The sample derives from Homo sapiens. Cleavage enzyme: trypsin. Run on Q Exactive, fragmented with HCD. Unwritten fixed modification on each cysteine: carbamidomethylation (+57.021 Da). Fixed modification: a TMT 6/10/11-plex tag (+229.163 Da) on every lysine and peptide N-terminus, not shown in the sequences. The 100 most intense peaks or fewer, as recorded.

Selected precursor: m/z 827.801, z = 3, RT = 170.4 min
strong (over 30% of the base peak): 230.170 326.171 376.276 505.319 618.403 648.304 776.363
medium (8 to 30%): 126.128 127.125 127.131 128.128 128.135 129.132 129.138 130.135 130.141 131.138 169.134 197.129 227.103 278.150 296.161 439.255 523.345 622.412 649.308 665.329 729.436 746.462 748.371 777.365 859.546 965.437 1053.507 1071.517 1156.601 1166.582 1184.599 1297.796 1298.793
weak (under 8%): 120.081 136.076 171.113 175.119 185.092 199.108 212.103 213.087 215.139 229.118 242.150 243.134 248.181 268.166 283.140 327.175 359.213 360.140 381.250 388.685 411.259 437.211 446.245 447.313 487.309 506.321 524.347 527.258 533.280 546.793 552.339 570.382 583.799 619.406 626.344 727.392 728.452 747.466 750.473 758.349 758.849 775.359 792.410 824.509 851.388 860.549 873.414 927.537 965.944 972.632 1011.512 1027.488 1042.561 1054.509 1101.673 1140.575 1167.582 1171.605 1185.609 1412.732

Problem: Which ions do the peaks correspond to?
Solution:
* 126.128 = tag reporter
* 127.125 = tag reporter
* 127.131 = tag reporter
* 128.128 = tag reporter
* 128.135 = tag reporter
* 129.132 = tag reporter
* 129.138 = tag reporter
* 130.135 = tag reporter
* 130.141 = tag reporter
* 131.138 = tag reporter
* 169.134 = int. PV-CO
* 171.113 = int. PT-CO
* 197.129 = int. PV
* 199.108 = int. PT
* 215.139 = int. TI
* 229.118 = int. VE
* 230.170 = intact tag
* 242.150 = int. LQ
* 243.134 = int. EI
* 278.150 = int. PPT-H2O
* 296.161 = int. PPT
* 326.171 = int. PVE
* 327.175 = int. PVE isotope
* 359.213 = b1
* 376.276 = y1
* 411.259 = int. TIPV
* 439.255 = int. IPVE
* 446.245 = b2
* 487.309 = y2-H2O
* 505.319 = y2
* 506.321 = y2 isotope
* 533.280 = b3
* 552.339 = int. PVEIL
* 618.403 = y3
* 619.406 = y3 isotope
* 648.304 = b4
* 649.308 = b4 isotope
* 728.452 = y4-H2O
* 729.436 = y4-NH3
* 746.462 = y4
* 747.466 = y4 isotope
* 748.371 = a5
* 758.349 = b5-H2O
* 776.363 = b5
* 777.365 = b5 isotope
* 859.546 = y5
* 860.549 = y5 isotope
* 873.414 = b6
* 972.632 = y6
* 1053.507 = b8-H2O
* 1054.509 = b8-H2O isotope
* 1071.517 = b8
* 1101.673 = y7
* 1156.601 = a9
* 1166.582 = b9-H2O
* 1167.582 = b9-H2O isotope
* 1184.599 = b9
* 1185.609 = b9 isotope
* 1297.796 = y9
* 1298.793 = y9 isotope

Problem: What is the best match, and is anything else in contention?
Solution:
  ESSDQPPTIPVEILQLEK: secure, 99%

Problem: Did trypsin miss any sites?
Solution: No missed sites.

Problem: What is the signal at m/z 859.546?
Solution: The ion y5 gives the peak at m/z 859.546; it corresponds to the last 5 residues (LQLEK), charge 1+.